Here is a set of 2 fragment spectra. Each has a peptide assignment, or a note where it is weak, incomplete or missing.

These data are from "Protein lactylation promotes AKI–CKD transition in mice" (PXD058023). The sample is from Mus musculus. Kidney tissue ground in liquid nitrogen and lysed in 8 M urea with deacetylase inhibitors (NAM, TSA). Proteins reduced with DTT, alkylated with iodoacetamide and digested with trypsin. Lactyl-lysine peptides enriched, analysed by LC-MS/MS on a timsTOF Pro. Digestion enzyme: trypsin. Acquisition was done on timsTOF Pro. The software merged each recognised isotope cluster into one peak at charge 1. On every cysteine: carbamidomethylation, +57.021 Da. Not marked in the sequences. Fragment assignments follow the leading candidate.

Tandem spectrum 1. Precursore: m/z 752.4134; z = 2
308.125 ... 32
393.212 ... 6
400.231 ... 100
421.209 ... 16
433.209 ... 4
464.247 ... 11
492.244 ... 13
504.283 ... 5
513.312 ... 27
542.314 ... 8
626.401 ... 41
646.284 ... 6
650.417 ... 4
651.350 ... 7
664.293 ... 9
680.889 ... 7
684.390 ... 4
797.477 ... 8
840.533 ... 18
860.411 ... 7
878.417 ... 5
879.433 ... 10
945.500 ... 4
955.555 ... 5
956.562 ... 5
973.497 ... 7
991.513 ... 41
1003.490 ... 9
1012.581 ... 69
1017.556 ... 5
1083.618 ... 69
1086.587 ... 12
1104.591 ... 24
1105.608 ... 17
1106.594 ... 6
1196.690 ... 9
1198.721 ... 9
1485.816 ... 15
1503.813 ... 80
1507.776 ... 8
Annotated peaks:
400.23: y3
513.31: y4
626.40: y5
840.53: y6
955.56: y7
1012.58: y8
1083.62: y9
542.31: y9++
1196.69: y10
308.13: b3
421.21: b4
492.24: b5
664.29: b7
878.42: b8
991.51: b9
1104.59: b10
646.28: b7-H2O
860.41: b8-H2O
973.50: b9-H2O
1086.59: b10-H2O
393.21: a4
464.25: a5
1503.81: p
956.56: y7 isotope
Top hit: SGYLAGDK[hydroxyisobutyryl]LLPQR (0.90)
Intensity explained: 83%
Protein: Moesin (Msn, P26041)

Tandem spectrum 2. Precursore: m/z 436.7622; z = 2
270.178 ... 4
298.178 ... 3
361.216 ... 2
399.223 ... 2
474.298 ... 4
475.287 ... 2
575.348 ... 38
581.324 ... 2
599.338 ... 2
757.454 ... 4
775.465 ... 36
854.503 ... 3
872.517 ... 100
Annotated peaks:
361.22: y3
474.30: y4
575.35: y5
775.47: y6
298.18: b2
399.22: b3
599.34: b5
757.45: y6-H2O
581.32: b5-H2O
270.18: a2
872.52: p
Top hit: PK[Lactyl]TISVR (0.75); alternatively none of these (0.25)